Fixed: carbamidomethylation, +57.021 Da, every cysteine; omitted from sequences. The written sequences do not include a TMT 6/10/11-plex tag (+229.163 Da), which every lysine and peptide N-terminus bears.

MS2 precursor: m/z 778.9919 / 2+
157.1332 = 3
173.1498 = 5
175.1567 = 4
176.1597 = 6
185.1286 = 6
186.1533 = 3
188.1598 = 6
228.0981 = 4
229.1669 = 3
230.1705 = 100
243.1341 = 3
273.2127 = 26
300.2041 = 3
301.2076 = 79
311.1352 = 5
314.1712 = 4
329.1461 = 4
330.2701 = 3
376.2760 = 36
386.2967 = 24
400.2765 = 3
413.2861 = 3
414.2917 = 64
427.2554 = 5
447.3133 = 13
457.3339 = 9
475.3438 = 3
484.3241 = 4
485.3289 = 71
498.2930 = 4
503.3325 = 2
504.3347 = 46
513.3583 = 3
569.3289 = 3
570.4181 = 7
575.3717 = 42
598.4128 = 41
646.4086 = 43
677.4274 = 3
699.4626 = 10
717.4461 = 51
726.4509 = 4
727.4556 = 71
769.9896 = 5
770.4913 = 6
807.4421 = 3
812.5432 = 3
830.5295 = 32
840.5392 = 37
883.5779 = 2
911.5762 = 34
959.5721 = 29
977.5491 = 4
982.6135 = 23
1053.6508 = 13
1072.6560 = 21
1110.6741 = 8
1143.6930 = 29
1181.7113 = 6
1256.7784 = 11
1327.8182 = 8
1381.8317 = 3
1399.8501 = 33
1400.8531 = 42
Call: AIALELAAAGAK - 0.99
Modified residues: only the fixed ones
Molecular formula: C65[13C]8H127N15[15N]2O19
Share of listed intensity explained: 86%
Bonds covered: 11 of 11
Source protein: 3-oxoacyl-[acyl-carrier-protein] reductase (Synpcc7942_0684, Q31QF3)
Species: Synechococcus elongatus
Observed mass: 1555.969 Da
Peak labels: 230.1705 -> intact tag; 301.2076 -> b1; 727.4556 -> b5; 485.3289 -> b3; 414.2917 -> b2; 717.4461 -> y6; 504.3347 -> y3; 646.4086 -> y5; 575.3717 -> y4; 598.4128 -> b4; 840.5392 -> b6; 376.2760 -> y1; 911.5762 -> b7; 830.5295 -> y7; 959.5721 -> y8; 1143.6930 -> y10; 273.2127 -> a1; 386.2967 -> a2; 982.6135 -> b8; 1072.6560 -> y9; 447.3133 -> y2; 1053.6508 -> b9; 1256.7784 -> y11; 699.4626 -> a5; 457.3339 -> a3; 1110.6741 -> b10; 570.4181 -> a4; 1181.7113 -> b11; 770.4913 -> precursor-H2O^2 M+1; 185.1286 -> IA internal; 769.9896 -> precursor-H2O^2; 427.2554 -> IALE internal; 314.1712 -> ALE internal; 157.1332 -> IA-CO internal; 812.5432 -> a6; 243.1341 -> LE internal; 883.5779 -> a7

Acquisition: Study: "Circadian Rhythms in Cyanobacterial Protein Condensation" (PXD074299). Taxon: Synechococcus elongatus PCC 7942 = FACHB-805. Experimental condition: strain: PCC 7942; time: dusk; extract: soluble supernatant fraction. Enzymatic digestion was performed using trypsin. Instrument: Orbitrap Fusion Lumos (fragmentation by HCD).